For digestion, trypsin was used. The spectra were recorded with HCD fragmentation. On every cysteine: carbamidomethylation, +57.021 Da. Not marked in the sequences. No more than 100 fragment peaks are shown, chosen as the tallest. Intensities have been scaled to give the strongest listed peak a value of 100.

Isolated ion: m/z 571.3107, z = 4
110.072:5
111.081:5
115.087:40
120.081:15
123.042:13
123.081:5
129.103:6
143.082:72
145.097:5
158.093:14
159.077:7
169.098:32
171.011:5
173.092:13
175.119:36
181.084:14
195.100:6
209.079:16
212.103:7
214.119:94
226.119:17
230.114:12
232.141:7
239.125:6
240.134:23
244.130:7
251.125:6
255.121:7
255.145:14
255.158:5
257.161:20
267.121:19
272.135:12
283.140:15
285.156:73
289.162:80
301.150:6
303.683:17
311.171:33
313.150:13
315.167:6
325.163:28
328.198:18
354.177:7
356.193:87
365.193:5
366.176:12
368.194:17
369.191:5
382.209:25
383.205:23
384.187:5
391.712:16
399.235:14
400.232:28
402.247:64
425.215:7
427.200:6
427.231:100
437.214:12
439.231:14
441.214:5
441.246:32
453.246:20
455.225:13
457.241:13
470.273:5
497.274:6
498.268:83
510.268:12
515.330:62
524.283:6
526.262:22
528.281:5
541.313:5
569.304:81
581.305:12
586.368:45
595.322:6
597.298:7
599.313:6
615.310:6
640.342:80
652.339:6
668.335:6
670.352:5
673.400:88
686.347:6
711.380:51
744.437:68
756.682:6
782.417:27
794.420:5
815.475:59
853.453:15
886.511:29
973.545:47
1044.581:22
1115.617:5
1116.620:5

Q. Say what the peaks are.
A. [(115.087, "a2"), (143.082, "b2"), (145.097, "internal AT-CO"), (158.093, "y1-NH3"), (159.077, "internal AS"), (173.092, "internal AT"), (175.119, "y1"), (212.103, "internal AAS-H2O"), (214.119, "b3"), (226.119, "internal AAT-H2O"), (230.114, "internal AAS"), (232.141, "y2"), (244.130, "internal AAT"), (257.161, "a4"), (272.135, "y3-NH3"), (285.156, "b4"), (289.162, "y3"), (301.150, "internal AASA"), (315.167, "internal AAAT"), (328.198, "y7-H2O 2+"), (356.193, "b5"), (399.235, "y9-H2O 2+"), (402.247, "y4"), (427.231, "b6"), (470.273, "a7"), (498.268, "b7"), (515.330, "y5"), (541.313, "a8"), (569.304, "b8"), (586.368, "y6"), (640.342, "b9"), (673.400, "y7"), (711.380, "b10"), (744.437, "y8"), (782.417, "b11"), (815.475, "y9"), (853.453, "b12"), (886.511, "y10"), (973.545, "y11"), (1044.581, "y12"), (1115.617, "y13"), (1116.620, "y13 iso1")]

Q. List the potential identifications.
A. AAAAAAAAAAAAAAATAASAAASAILGGR (secure, 99%)

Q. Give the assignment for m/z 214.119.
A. The peak at m/z 214.119 is the ion b3, which here means the first 3 residues (AAA), charge 1+.